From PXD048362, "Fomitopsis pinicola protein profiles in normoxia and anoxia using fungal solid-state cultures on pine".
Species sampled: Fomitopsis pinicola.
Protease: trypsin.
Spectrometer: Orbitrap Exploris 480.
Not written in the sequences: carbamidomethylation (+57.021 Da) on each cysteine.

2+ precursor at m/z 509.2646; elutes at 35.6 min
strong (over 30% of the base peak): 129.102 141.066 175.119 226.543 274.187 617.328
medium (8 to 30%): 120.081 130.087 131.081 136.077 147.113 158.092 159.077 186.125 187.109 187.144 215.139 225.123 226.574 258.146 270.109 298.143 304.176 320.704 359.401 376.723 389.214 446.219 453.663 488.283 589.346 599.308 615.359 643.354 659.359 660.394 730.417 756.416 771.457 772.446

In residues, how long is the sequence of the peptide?
Length: 9 residues.

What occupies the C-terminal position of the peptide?
Residue: arginine (R).

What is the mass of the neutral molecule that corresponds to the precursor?
Subtract 1.00728 from the m/z and multiply the result by 2: 1016.515 Da.

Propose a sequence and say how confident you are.
GTELEVDVR
Certainty: 99%

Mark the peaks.
131.081 [a2], 141.066 [b2-H2O], 158.092 [y1-NH3], 159.077 [b2], 175.119 [y1], 270.109 [b3-H2O], 274.187 [y2], 389.214 [y3], 488.283 [y4], 599.308 [y5-H2O], 617.328 [y5], 730.417 [y6]

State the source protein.
Aminomethyltransferase (DAEQUDRAFT_727573, A0A165PW69, Daedalea quercina), residues 330 to 338 (not unique: other genes encoding it, 1).

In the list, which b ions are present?
b2.

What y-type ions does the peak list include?
y1, y2, y3, y4, y5 and y6.